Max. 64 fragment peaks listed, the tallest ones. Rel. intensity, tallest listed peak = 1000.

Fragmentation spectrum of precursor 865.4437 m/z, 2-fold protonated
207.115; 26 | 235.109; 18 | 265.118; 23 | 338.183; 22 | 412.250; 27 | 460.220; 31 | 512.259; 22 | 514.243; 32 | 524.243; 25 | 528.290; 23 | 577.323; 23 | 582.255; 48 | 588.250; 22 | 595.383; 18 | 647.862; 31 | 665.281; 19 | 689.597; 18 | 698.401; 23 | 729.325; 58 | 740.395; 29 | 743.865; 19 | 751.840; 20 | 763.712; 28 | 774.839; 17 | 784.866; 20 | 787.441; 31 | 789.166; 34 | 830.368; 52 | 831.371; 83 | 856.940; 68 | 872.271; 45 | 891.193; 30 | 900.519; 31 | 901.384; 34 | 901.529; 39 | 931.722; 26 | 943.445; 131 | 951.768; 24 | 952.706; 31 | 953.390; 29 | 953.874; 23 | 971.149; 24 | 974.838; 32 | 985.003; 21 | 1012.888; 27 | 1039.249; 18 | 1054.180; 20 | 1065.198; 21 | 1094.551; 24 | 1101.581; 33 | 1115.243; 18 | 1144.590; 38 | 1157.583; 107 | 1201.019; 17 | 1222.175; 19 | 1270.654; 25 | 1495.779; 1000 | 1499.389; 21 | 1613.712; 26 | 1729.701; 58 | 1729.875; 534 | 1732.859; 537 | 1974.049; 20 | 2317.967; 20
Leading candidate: SFPQLK(+86.04)LTFDEYR
Confidence in the match: strong
Mass error: +0.3 ppm
Backbone bonds with an ion: 8 of 12
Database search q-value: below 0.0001
Protein: Annexin A3 (Anxa3, O35639)
Location: 205-217
Precursor neutral mass: 1728.873 Da
Order taken from the database: S1-F2, P3-Q4, D10-E11, Y12-R13
Peak identities: y11 1495.779, p 1729.875, y7 943.445, y8 1157.583, p-NH3²⁺ 856.940, y5 729.325, y6 830.368, y4 582.255, b4 460.220, b7 900.519, b6 787.441, a2 207.115, y9 1270.654, y2 338.183, b2 235.109

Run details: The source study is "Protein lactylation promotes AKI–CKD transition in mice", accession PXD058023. The sample was obtained from Mus musculus. Sample conditions: material: kidney. Proteins were proteolysed with trypsin. The data come from timsTOF Pro. The software merged each recognised isotope cluster into one peak at charge 1.